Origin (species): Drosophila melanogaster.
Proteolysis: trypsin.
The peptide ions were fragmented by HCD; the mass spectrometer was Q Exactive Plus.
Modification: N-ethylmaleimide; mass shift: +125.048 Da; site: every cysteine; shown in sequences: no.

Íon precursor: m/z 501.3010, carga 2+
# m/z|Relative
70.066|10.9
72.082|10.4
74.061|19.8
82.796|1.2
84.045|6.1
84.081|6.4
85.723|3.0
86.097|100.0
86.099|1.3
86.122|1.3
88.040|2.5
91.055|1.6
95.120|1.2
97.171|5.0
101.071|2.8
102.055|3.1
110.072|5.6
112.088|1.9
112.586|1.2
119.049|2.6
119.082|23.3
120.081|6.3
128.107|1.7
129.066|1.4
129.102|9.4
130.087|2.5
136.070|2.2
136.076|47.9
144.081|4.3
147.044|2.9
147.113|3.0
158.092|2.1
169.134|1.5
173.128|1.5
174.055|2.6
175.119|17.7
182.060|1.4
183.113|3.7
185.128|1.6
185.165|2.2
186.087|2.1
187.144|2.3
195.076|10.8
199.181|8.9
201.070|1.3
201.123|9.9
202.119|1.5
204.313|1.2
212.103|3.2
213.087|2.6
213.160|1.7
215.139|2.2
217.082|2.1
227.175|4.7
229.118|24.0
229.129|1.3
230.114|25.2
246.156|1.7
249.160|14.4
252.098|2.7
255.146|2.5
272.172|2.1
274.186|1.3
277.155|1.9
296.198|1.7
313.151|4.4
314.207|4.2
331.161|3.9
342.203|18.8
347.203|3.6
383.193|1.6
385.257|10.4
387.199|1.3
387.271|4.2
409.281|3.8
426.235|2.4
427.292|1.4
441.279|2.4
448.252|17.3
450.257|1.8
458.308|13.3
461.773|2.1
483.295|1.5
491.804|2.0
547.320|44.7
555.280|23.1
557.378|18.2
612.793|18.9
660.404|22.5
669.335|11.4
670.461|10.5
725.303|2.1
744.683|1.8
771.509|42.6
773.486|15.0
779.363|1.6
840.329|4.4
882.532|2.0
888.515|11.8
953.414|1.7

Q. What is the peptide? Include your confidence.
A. IDLIVTTAR
Certainty: 0.99

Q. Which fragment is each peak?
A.
86.097  imm(L/I)
547.320  y5
229.118  b2
660.404  y6
74.061  imm(T)
342.203  b3
175.119  y1
448.252  y4
773.486  y7
888.515  y8
72.082  imm(V)
201.123  a2
314.207  a3
347.203  y3
88.040  imm(D)
158.092  y1-NH3
112.088  imm(R-NH3)
246.156  y2
427.292  internal-LIVT
229.129  y2-NH3

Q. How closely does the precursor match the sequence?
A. Using the theoretical m/z of 501.3031, one obtains an error of -4.2 ppm.